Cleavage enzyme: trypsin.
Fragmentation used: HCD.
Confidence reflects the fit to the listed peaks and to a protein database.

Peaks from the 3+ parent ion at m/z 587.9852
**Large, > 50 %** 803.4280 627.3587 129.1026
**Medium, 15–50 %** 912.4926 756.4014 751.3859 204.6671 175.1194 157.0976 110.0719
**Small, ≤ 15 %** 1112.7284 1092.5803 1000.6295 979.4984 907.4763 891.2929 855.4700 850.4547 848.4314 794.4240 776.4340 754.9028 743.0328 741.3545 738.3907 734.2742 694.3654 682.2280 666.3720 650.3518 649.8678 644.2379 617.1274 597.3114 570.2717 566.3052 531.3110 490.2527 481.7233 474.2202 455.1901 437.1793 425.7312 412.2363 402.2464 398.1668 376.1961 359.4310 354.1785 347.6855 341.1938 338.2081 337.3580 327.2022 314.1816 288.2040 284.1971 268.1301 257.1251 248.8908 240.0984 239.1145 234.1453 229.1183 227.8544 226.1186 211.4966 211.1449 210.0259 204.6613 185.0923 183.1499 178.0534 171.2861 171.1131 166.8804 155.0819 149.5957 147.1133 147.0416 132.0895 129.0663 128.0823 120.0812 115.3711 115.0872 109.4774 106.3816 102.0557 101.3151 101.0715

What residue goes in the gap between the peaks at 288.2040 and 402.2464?
The spacing comes out at 114.0424. That corresponds to asparagine (N), residue mass 114.0429.

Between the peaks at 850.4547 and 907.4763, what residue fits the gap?
The gap amounts to 57.0216; the matching residue is glycine (G) at residue mass 57.0215.

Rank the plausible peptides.
1) (+43.01)-LPSRPGAQGVEPQNLR (99%)

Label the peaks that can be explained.
627.3587 y5 | 129.1026 a1 | 803.4280 y15++ | 756.4014 y6 | 157.0976 b1 | 175.1194 y1 | 912.4926 y8 | 850.4547 b8 | 101.0715 immonium Q | 754.9028 y14++ | 855.4700 y7 | 129.0663 GA internal | 566.3052 PSRPGA internal | 907.4763 b9 | 341.1938 PSR internal | 738.3907 y6-H2O | 402.2464 y3 | 425.7312 b8++ | 102.0557 immonium E | 226.1186 PQ internal | 185.0923 PS internal | 354.1785 PGAQ internal | 314.1816 y5++ | 257.1251 GAQ internal | 229.1183 VE internal | 288.2040 y2 | 155.0819 PG internal | 794.4240 b15++

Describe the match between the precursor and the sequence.
Compared with the calculated m/z (587.9833), the error amounts to +3.2 ppm.

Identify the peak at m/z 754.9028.
m/z 754.9028 corresponds to y14++, i.e. the last 14 residues (SRPGAQGVEPQNLR), charge 2+.

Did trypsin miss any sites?
Zero missed sites.